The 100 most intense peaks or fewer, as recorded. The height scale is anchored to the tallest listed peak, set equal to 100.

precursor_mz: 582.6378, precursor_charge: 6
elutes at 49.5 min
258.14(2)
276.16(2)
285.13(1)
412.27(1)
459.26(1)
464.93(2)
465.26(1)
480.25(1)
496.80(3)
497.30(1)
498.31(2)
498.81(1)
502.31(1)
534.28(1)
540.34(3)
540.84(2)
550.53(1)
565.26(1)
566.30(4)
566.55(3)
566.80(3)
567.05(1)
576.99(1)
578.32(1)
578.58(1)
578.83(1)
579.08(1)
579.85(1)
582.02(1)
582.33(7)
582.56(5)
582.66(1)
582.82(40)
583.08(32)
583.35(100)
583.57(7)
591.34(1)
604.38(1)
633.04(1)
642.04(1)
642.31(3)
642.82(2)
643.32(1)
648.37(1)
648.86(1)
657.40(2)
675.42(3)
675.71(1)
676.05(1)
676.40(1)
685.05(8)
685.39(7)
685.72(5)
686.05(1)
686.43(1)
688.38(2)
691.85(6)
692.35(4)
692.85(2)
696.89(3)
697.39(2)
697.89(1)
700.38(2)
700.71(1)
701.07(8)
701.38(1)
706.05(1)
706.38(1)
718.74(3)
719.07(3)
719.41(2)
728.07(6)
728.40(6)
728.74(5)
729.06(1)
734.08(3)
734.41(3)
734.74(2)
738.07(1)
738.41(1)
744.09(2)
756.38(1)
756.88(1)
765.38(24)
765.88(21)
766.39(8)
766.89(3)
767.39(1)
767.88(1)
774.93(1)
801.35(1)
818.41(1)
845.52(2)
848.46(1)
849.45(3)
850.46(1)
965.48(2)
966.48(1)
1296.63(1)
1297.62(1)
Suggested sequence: HFSVNTDYPRPVQSNSLGVPNGETAPPLKGRR - 90%
Elemental formula: C152H240N48O47
Calculated mass: 3489.7865 Da
Error: -1.0 ppm
Bond coverage: 8 of 31
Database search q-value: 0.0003
Taxon: Mus musculus
Observed mass: 3489.783 Da
Matched peaks:
| m/z | ion |
|---|---|
| 285.13 | b2 |
| 412.27 | y7^2+ |
| 464.93 | y13^3+ |
| 465.26 | y13^3+ isotope |
| 498.31 | y9^2+ |
| 498.81 | y9^2+ isotope |
| 591.34 | y11^2+ |
| 648.37 | y12^2+ |
| 688.38 | y13-NH3^2+ |
| 696.89 | y13^2+ |
| 697.39 | y13^2+ isotope |
| 697.89 | y13^2+ 2nd isotope |
| 774.93 | y15^2+ |
| 801.35 | b7 |
| 1296.63 | b11-H2O |

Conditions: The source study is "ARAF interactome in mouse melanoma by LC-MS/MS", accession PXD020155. Organism of origin: Mus musculus. Sample conditions: strain: NRAS-mutated mouse melanoma cells; material: cultured melanoma cells; medium: HAM F-12 with 10% fetal bovine serum; extract: anti-ARAF immunoprecipitation, on-bead tryptic digest. Enzymatic digestion was performed using trypsin. Setup: Q Exactive HF-X, HCD.